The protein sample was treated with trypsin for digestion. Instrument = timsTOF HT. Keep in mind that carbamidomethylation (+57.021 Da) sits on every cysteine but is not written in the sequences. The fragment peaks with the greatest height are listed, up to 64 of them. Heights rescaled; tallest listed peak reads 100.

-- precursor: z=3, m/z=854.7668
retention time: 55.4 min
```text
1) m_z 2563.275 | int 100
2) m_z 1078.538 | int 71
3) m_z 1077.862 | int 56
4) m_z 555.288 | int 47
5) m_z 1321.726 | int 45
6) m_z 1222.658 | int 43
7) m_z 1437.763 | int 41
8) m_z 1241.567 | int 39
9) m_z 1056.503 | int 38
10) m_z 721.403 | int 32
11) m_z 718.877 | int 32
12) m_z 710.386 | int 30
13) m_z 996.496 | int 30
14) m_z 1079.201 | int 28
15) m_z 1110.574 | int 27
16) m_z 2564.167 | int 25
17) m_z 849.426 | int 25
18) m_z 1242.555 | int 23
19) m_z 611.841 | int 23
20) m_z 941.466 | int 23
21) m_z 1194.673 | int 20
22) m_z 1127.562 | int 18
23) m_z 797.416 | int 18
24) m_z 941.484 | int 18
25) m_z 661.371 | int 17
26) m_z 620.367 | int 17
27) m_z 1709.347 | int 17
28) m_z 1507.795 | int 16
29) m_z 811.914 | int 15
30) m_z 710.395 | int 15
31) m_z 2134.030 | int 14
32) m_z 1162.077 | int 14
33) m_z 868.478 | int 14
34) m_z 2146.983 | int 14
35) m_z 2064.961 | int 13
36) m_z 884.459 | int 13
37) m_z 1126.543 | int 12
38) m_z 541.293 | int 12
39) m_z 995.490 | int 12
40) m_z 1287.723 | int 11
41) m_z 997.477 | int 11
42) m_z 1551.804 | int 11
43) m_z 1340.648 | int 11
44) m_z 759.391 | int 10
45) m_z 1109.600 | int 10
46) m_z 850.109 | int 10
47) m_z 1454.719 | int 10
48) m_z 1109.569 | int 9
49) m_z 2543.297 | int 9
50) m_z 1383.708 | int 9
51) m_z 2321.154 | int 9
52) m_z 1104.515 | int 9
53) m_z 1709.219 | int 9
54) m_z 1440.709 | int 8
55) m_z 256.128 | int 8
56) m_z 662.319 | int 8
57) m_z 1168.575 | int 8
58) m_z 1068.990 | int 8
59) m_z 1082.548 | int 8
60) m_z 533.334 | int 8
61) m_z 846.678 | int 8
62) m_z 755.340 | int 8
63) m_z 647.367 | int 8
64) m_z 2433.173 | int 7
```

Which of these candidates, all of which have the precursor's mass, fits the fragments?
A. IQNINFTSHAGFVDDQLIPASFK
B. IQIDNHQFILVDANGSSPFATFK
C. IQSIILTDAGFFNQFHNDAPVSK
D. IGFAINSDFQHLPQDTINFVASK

Choice B, IQIDNHQFILVDANGSSPFATFK. Tally of matched b and y ions: 4 for A, 18 for B, 1 for C and 1 for D.

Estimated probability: 0.99
Peak identities: 555.29 [b9++]; 1321.73 [b11]; 1222.66 [b10]; 1241.57 [y12]; 718.88 [b12++]; 710.39 [y6]; 996.50 [b8]; 849.43 [b7]; 611.84 [b10++]; 941.47 [y9]; 797.42 [y7]; 661.37 [b11++]; 1507.80 [b13]; 884.46 [y8]; 1126.54 [y11]; 1340.65 [y13]; 1109.57 [b9]; 2321.15 [y21]; 662.32 [y13-NH3++]